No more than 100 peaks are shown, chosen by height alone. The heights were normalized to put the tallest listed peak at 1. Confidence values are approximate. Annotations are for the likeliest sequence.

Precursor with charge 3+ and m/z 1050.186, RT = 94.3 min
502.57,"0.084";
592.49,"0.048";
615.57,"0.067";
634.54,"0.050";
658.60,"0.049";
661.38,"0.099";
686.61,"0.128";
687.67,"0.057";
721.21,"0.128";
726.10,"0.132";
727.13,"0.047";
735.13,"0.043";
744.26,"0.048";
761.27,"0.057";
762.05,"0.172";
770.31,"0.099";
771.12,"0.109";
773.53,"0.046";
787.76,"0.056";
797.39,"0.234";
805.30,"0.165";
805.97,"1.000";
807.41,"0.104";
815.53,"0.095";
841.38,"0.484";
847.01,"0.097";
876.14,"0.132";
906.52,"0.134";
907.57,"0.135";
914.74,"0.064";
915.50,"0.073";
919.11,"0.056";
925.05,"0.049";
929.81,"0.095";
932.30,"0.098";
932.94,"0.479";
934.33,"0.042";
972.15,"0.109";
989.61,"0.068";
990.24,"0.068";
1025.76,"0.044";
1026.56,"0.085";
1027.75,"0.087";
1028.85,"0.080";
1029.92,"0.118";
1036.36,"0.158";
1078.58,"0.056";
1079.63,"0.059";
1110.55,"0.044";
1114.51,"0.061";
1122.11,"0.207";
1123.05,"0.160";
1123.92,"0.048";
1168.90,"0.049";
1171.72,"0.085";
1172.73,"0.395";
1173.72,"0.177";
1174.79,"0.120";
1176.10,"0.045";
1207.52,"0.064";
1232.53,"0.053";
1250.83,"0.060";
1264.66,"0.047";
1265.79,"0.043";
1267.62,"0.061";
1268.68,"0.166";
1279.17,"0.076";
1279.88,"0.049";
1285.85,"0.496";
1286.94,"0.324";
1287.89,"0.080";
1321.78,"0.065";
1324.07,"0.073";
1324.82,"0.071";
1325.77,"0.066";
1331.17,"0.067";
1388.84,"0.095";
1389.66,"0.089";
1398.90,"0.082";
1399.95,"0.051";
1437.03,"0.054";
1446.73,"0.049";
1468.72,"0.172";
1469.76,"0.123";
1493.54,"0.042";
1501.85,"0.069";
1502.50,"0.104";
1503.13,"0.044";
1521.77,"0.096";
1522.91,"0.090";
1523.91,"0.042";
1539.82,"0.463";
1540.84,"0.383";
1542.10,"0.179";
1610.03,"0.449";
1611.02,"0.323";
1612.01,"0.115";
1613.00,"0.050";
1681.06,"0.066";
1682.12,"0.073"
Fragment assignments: y4 (502.57) | y5 (615.57) | y6 (686.61) | y7 (815.53) | y8 (929.81) | y10 (1172.73) | y11 (1285.85) | y12 (1398.90) | y14 (1610.03) | y15 (1681.06) | y15(2+) (841.38) | y16(2+) (914.74) | y19(2+) (1036.36) | y21(2+) (1122.11) | y22(2+) (1171.72) | y24(2+) (1279.17) | b5 (592.49) | b7 (807.41) | b8 (906.52) | b10 (1078.58) | b11 (1207.52) | b12 (1264.66) | b13 (1321.78) | b13(2+) (661.38) | b14 (1468.72) | b14(2+) (735.13) | b15 (1539.82) | b15(2+) (770.31) | b17(2+) (876.14) | b21(2+) (1110.55) | b26(2+) (1388.84) | b28(2+) (1501.85) | y9-H2O (1025.76) | b14-H2O(2+) (726.10) | b15-H2O (1521.77) | y6 M+1 (687.67) | y10 M+1 (1173.72) | b12 M+1 (1265.79) | y11 M+1 (1286.94) | y12 M+1 (1399.95) | b14 M+1 (1469.76) | b15-H2O M+1 (1522.91) | b15 M+1 (1540.84) | y14 M+1 (1611.02) | y15 M+1 (1682.12)
Sequence: YGK[+57.0215]DATNVGDEGGFAPNILENNEALELLK - 35%; alternatively YGKD[+57.0215]ATNVGDEGGFAPNILENNEALELLK - 25%; alternatively [+57.0215]-YGKDATNVGDEGGFAPNILENNEALELLK - 10%; alternatively something else - 30%
Localization is not certain.

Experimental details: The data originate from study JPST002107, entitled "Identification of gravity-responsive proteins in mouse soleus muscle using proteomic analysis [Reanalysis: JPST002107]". Biological source: Mus musculus. Experimental condition: strain: C57BL/6J; material: soleus muscle; treatment: hypergravity. Protein digestion was performed with trypsin. Acquisition instrument: LTQ Orbitrap Elite. Fragment masses are of low resolution, good to about 0.5 m/z.